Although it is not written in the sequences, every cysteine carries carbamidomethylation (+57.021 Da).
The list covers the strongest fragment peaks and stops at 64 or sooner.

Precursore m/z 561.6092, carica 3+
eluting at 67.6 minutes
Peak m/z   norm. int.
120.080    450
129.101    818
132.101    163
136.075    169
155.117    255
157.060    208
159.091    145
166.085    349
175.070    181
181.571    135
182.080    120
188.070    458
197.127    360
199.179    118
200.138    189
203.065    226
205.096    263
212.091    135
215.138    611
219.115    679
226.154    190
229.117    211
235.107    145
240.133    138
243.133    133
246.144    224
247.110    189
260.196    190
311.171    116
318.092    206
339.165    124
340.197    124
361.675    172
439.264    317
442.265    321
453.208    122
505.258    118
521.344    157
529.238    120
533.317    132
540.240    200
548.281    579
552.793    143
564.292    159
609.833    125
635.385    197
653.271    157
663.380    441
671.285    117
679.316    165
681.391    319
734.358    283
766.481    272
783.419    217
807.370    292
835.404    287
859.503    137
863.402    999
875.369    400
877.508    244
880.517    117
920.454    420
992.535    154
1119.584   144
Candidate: SDDFVAKLQDNQRF
Estimated confidence: confident
Modified residues: none | Molecular formula: C73H111N21O25 | Monoisotopic mass: 1681.8060 Da | Precursor mass error: -0.1 ppm | Bonds covered: 8 of 13 | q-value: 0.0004 | Order not shown by the fragments: S1-D2, A6-K7, D10-R13
Assigned peaks:
| m/z | ion |
|---|---|
| 166.09 | y(1) +F |
| 679.32 | y(5) |
| 807.37 | y(6) +Q |
| 920.45 | y(7) +L |
| 1119.58 | y(9) +AK |
| 609.83 | y(10)++ +V |
| 203.07 | b(2) +SD |
| 318.09 | b(3) +D |
| 175.07 | a(2) |
| 120.08 | Imm-F |

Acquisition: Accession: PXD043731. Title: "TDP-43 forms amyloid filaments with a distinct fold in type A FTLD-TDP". Origin (species): Homo sapiens. The study determines cryo-EM structures of assembled TDP-43 filaments from prefrontal cortex of individuals with type A FTLD-TDP. Mass spectrometry of the sarkosyl-insoluble, pronase-treated filament fraction was used to identify post-translational modifications of assembled TDP-43. The two runs are STAGE-tip fractions of chymotryptic digests; there is no control group. Enzyme: chymotrypsin. Spectra were recorded on Orbitrap Eclipse using HCD fragmentation.